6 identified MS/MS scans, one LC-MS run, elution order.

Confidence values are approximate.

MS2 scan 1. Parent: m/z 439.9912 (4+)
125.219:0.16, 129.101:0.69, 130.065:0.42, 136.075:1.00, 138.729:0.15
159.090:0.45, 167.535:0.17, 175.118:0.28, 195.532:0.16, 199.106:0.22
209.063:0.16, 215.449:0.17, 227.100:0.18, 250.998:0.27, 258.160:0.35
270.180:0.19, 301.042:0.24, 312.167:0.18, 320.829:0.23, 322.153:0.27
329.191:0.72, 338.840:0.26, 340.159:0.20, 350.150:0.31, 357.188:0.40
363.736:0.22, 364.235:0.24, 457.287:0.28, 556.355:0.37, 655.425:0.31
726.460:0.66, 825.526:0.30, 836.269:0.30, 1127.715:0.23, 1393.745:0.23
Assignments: 175.118 is y1, 329.191 is y3, 457.287 is y4, 556.355 is y5, 655.425 is y6, 726.460 is y7, 363.736 is y7^2, 825.526 is y8, 357.188 is b4, 312.167 is y3-NH3, 340.159 is b4-NH3, 199.106 is internal PE-CO, 227.100 is internal PE, 270.180 is internal VAV, 322.153 is internal YW-CO, 350.150 is internal YW, 136.075 is Y immonium, 159.090 is W immonium
Possible sequences:
  GKGNPEYWVAVVKPGR - very strong, 99%

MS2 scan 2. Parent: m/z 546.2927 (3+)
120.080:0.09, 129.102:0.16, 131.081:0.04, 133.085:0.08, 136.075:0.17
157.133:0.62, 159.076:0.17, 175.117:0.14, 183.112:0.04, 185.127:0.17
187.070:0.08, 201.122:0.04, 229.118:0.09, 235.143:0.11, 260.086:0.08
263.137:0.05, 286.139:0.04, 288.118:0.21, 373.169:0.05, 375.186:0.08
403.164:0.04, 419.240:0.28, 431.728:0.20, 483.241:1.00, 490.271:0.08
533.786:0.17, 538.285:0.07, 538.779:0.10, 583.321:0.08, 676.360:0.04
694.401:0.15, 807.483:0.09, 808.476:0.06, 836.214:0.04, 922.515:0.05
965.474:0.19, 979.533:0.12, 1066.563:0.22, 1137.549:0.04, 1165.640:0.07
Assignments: 175.117 is y1, 419.240 is y3, 694.401 is y5, 807.483 is y6, 922.515 is y7, 979.533 is y8, 490.271 is y8^2, 1066.563 is y9, 533.786 is y9^2, 1165.640 is y10, 583.321 is y10^2, 676.360 is y12^2, 185.127 is b2, 157.133 is a2, 131.081 is internal TG-CO, 159.076 is internal TG, 187.070 is internal GE, 201.122 is internal EV-CO, 229.118 is internal EV, 260.086 is internal SGD, 286.139 is internal GEV, 288.118 is internal TGE, 373.169 is internal GEVS, 120.080 is F immonium
Possible sequences:
  ALTGEVSGDLFKPFR - very strong, 99%

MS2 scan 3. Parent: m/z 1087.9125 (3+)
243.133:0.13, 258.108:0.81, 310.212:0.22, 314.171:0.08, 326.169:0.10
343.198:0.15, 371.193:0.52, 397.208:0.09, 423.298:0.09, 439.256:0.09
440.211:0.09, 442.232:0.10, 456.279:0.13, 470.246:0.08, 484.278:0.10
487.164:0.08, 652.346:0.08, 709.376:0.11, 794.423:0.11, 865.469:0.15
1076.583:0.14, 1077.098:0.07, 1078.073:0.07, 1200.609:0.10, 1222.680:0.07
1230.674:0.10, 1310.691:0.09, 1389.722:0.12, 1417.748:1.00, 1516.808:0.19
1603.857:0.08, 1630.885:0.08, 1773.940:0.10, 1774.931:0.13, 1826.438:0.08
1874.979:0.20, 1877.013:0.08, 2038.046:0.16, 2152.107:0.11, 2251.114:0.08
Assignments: 794.423 is y7, 865.469 is y8, 1417.748 is y13, 709.376 is y13^2, 1516.808 is y14, 1773.940 is y17, 1874.979 is y18, 2038.046 is y19, 1230.674 is y23^2, 1310.691 is y24^2, 1389.722 is y26^2, 258.108 is b3, 371.193 is b4, 484.278 is b5, 652.346 is y12-NH3^2, 343.198 is a4, 456.279 is a5, 243.133 is internal EL, 310.212 is internal PIV, 314.171 is internal AEL, 440.211 is internal VPNE, 1774.931 is y17 isotope
Possible sequences:
  GAELIASC(cam)PIVLYTGSLVPNEVIAHARPDAK - strong, 90%

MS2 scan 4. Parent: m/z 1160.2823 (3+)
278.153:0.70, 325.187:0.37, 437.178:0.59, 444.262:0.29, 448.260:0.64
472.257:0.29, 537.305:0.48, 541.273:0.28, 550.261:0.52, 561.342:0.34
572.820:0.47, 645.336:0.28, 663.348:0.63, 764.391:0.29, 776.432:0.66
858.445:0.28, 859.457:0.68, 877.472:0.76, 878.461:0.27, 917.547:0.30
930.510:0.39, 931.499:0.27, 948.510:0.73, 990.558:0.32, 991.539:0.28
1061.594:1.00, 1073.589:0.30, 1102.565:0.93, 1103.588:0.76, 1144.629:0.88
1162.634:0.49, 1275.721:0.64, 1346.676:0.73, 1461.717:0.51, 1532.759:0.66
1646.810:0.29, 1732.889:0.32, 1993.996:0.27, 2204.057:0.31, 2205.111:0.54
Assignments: 278.153 is y2, 448.260 is y4, 561.342 is y5, 917.547 is y8, 645.336 is y12^2, 1346.676 is y13, 1461.717 is y14, 1532.759 is y15, 1732.889 is y17, 1993.996 is y20, 1102.565 is y22^2, 764.391 is b7, 877.472 is b8, 990.558 is b9, 1162.634 is b11, 1275.721 is b12, 858.445 is y17-NH3^2, 859.457 is b8-H2O, 1073.589 is b10-H2O, 537.305 is b10-H2O^2, 1144.629 is b11-H2O, 572.820 is b11-H2O^2, 325.187 is internal PIGG, 437.178 is internal PHSD, 472.257 is internal PIGGF, 550.261 is internal PHSDI, 663.348 is internal PHSDIL
Possible sequences:
  TIPHSDILLTAIPIGGFSLADGGEADDKIIAVMK - strong, 90%

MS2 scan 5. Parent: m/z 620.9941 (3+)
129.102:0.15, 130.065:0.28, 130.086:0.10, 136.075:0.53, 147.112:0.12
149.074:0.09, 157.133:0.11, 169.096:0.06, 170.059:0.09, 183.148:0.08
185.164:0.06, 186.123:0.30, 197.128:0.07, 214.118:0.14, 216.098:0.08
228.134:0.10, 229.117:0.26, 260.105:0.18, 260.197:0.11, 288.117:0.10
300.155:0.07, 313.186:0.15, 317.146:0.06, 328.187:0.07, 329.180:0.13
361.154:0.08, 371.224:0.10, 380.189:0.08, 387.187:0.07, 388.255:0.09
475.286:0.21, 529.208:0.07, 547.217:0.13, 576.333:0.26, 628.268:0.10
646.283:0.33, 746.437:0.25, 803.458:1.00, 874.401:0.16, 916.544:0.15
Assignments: 147.112 is y1, 260.197 is y2, 388.255 is y3, 475.286 is y4, 576.333 is y5, 746.437 is y7, 803.458 is y8, 916.544 is y9, 260.105 is b2, 361.154 is b3, 547.217 is b5, 646.283 is b6, 874.401 is b8, 129.102 is y1-H2O, 130.086 is y1-NH3, 371.224 is y3-NH3, 529.208 is b5-H2O, 628.268 is b6-H2O, 216.098 is internal SQ, 228.134 is internal IGG, 229.117 is internal LD, 288.117 is internal TAD, 300.155 is internal LDA, 317.146 is internal TSQ, 328.187 is internal DVL, 329.180 is internal SQL, 387.187 is internal TADV
Possible sequences:
  MQTADVLDAIGGLTSQLK - very strong, 99%

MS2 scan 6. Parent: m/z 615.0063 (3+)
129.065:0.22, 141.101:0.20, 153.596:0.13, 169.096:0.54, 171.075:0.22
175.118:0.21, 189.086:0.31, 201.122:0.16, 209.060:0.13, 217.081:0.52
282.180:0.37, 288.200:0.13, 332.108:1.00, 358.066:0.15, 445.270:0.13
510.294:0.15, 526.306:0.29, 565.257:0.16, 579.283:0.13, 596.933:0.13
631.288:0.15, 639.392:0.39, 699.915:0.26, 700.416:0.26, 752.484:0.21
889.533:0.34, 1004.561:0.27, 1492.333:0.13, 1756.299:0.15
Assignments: 175.118 is y1, 288.200 is y2, 526.306 is y4, 639.392 is y5, 752.484 is y6, 889.533 is y7, 445.270 is y7^2, 1004.561 is y8, 699.915 is y12^2, 217.081 is b2, 332.108 is b3, 189.086 is a2, 141.101 is internal PA-CO, 169.096 is internal PA, 282.180 is internal LPA, 510.294 is internal PALID, 700.416 is y12^2 isotope
Possible sequences:
  TDDLPALIDHILHTLR - very strong, 99%

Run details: The sample material stems from Nitrospira moscoviensis. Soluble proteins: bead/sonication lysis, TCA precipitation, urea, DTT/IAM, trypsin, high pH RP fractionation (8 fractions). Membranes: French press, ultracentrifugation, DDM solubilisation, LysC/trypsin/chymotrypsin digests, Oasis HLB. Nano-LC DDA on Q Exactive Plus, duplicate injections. Experimental condition: run type: fraction series; strain: M-1; genome: NZ_CP011801.1; material: cells; medium: NOB mineral salts medium with nitrite; setting: membrane bioreactor, steady state; extract: soluble protein fraction, high pH reversed-phase fractionated; fraction: high pH fraction 7. Enzyme used for proteolysis: trypsin.